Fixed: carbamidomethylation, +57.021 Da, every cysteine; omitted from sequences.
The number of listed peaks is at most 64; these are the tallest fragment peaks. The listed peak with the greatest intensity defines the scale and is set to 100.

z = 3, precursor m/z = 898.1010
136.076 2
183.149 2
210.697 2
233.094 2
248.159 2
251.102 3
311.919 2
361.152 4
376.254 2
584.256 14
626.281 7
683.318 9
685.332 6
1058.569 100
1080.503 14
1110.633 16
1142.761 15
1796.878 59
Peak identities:
- imm. Y, 136.076
- b2-H2O, 233.094
- y2, 248.159
- b2, 251.102
- y3, 376.254
- int. PLEDE, 584.256
- b5, 626.281
- int. PLEDEV, 683.318
- y9, 1058.569
Proposed sequence: YSLFDPCKEM[+15.9949]AYIPLEDEVKTK (low)
Precursor neutral mass: 2691.281 Da

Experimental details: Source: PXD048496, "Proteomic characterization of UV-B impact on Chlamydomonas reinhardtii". The sample material stems from Chlamydomonas reinhardtii. Experimental condition: material: cells, membrane-enriched pellet; treatment: UV-B; time: 16 h; medium: High Salt Medium. Protease used: trypsin. Spectra were acquired on Q Exactive HF.